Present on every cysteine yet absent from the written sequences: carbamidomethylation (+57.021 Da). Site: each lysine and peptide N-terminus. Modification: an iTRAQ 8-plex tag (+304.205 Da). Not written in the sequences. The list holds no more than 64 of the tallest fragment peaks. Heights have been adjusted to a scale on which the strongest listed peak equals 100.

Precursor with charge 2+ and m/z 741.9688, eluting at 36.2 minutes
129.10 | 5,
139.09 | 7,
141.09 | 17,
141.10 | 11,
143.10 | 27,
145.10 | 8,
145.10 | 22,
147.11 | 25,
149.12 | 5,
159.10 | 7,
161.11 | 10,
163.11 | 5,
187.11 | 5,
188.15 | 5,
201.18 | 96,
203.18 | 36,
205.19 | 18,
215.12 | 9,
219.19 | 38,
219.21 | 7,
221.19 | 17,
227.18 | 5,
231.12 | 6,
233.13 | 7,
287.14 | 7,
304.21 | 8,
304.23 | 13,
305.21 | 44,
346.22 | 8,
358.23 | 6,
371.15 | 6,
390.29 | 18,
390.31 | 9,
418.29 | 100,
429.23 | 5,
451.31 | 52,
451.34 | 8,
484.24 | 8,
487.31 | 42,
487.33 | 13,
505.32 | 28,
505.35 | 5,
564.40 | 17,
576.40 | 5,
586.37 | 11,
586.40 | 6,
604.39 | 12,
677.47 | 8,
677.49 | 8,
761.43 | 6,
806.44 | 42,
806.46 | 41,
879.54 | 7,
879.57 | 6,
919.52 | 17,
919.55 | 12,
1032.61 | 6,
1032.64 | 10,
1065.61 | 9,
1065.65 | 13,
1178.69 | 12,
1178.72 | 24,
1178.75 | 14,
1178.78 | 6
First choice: ISVSDLLK
P(correct): 99%
Other possibilities: none
Chemical formula: C53[13C]14H119N15[15N]2O19; Precursor error: -3.2 ppm; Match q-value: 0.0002; Protein: Leukocyte surface antigen CD47 (Cd47, P97829); Location: 86-93; Measured neutral mass: 1481.923 Da; Order not shown by the fragments: S4-D5
Assignments: intact tag = 305.21 | a1 = 390.31 | b1 = 418.29 | internal SDLL = 429.23 | y1 = 451.31 | b2-H2O = 487.31 | b2 = 505.32 | y2 = 564.40 | a3 = 576.40 | b3-H2O = 586.37 | b3 = 604.39 | y3 = 677.49 | b5 = 806.46 | y5 = 879.54 | b6 = 919.55 | b7 = 1032.61 | y7 = 1065.65

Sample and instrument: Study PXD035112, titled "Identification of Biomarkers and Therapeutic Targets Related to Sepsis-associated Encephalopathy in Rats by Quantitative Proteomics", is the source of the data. The sample was prepared from Rattus norvegicus. Recorded for this sample: strain: Sprague-Dawley; material: whole brain tissue; time: 24 h after surgery; mixed groups: cecal ligation and puncture sepsis and sham surgery. Proteins were cut into peptides with trypsin. The data come from TripleTOF 5600.